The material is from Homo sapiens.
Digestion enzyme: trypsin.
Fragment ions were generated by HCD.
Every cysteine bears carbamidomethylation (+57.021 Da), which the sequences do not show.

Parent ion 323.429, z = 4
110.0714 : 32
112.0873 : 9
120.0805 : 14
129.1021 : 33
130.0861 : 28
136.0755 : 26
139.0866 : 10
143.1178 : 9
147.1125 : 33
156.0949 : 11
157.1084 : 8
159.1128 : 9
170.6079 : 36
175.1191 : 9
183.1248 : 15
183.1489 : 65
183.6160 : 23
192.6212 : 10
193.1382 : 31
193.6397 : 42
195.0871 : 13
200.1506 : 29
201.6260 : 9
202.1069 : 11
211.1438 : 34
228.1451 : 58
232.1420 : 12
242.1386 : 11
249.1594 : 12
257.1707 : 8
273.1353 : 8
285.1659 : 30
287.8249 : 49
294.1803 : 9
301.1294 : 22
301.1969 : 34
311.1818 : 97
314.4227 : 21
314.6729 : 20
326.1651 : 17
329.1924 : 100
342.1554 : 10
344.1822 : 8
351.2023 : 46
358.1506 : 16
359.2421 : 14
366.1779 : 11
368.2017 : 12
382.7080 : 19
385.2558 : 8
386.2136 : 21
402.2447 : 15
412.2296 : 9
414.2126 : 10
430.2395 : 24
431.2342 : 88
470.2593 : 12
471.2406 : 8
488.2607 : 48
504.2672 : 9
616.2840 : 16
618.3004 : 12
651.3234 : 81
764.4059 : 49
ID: RATTPLYHGFK
Confidence: almost certain, 99%
Modified residues: none; Theoretical neutral mass: 1289.6881 Da; Matched intensity: 71%; Cleavages seen: 9 of 10; Order not fixed by the main ion series: R1-A2
Peak assignments:
m/z 110.0714: Imm-H
m/z 112.0873: Imm-R-NH3
m/z 120.0805: Imm-F
m/z 129.1021: y1-H2O
m/z 130.0861: y1-NH3
m/z 136.0755: Imm-Y
m/z 147.1125: y1
m/z 156.0949: b3-H2O^2+
m/z 183.1489: int(PL-CO)
m/z 195.0871: int(HG)
m/z 200.1506: a2
m/z 211.1438: int(PL)
m/z 228.1451: b2
m/z 273.1353: int(YH-CO)
m/z 287.8249: y7^3+
m/z 294.1803: y2
m/z 301.1294: int(YH)
m/z 301.1969: a3
m/z 311.1818: b3-H2O
m/z 326.1651: y5^2+
m/z 329.1924: b3
m/z 342.1554: int(HGF)
m/z 351.2023: y3
m/z 358.1506: int(YHG)
m/z 382.7080: y6^2+
m/z 402.2447: a4
m/z 412.2296: b4-H2O
m/z 414.2126: int(LYH)
m/z 430.2395: b4
m/z 431.2342: y7^2+
m/z 488.2607: y4
m/z 651.3234: y5
m/z 764.4059: y6